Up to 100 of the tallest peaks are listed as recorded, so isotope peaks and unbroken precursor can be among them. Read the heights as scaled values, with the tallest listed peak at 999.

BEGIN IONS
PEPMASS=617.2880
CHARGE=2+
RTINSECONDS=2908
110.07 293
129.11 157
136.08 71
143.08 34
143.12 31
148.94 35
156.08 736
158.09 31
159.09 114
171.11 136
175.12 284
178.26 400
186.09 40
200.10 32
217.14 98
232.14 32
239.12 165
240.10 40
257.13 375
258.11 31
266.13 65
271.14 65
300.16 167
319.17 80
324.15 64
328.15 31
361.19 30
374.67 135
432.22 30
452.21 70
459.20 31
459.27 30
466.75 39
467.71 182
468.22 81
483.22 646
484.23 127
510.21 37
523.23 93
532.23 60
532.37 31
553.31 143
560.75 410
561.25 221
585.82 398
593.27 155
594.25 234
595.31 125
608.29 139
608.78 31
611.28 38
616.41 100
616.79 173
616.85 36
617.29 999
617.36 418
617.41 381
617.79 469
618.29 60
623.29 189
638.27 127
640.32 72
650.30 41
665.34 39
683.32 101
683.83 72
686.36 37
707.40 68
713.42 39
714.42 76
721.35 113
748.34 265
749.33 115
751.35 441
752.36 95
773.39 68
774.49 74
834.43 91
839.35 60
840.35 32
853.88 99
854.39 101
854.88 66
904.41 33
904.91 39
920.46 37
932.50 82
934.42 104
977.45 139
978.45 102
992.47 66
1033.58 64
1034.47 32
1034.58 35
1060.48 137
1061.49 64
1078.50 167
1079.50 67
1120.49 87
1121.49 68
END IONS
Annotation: 156.08: y1+ +H, 257.13: y2+ +T, 483.22: y4+ +PE, 611.28: y5+ +Q, 748.34: y6+ +H, 374.67: y6++, 934.42: y7+ +W, 467.71: y7++, 532.23: y8++ +E, 1120.49: y9+ +G, 560.75: y9++, 171.11: b2+ +IG, 300.16: b3+ +E, 623.29: b5+ +WH, 751.35: b6+ +Q, 977.45: b8+ +PE, 1078.50: b9+ +T, 239.12: y2-H2O+, 593.27: y5-H2O+, 594.25: y5-NH3+, 459.20: y7-NH3++, 523.23: y8-H2O++, 1060.48: b9-H2O+, 143.12: a2+, 608.29: precursor-H2O++, 608.78: precursor-NH3++, 266.13: internal HQ, 324.15: internal WH, 328.15: internal PET, 452.21: internal WHQ, 510.21: internal GEWH, 110.07: Imm-H, 159.09: Imm-W, 468.22: y7++ M+1, 484.23: y4+ M+1, 561.25: y9++ M+1, 752.36: b6+ M+1, 978.45: b8+ M+1, 1061.49: b9-H2O+ M+1, 1079.50: b9+ M+1, 1121.49: y9+ M+1
Proposed peptides:
- IGEWHQPETH (99%)
Modified residues: none
Calculated monoisotopic mass: 1232.5574 Da
Intensity explained: 50%
Cleavages seen: 8 of 9
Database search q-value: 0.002
Neutral mass: 1232.561 Da

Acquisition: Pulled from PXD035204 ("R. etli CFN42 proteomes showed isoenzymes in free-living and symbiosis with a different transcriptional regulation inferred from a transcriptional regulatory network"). Organism of origin: Rhizobium etli CFN 42. Comparative proteomics of Rhizobium etli CFN42 grown free-living for 6 h in ammonium-succinate minimal medium versus bacteroids isolated from Phaseolus vulgaris nodules at 18 days post-inoculation. Protein profiles were used to identify condition-specific isoenzymes and to infer transcriptional regulatory networks for each state. Conditions of this sample: strain: CFN42; material: bacteroids from root nodules; setting: symbiosis with Phaseolus vulgaris; time: 18 days post-inoculation. Digestion protease: trypsin. Instrument and fragmentation method: LTQ, HCD.